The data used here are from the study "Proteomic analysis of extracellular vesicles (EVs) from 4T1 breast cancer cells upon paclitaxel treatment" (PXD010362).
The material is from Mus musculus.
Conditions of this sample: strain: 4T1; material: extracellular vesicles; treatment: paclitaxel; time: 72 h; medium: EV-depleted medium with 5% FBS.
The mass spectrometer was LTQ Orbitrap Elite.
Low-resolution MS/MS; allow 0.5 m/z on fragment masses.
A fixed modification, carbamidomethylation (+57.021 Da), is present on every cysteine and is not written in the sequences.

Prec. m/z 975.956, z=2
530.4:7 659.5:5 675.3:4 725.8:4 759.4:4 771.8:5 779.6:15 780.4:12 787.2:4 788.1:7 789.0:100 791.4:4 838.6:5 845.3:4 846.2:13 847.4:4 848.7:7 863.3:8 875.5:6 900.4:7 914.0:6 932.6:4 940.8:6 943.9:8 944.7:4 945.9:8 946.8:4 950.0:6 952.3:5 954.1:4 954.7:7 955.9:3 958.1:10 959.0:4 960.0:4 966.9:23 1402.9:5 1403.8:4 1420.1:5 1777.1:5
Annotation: none
Proposed sequence: no confident match
Observed mass: 1949.897 Da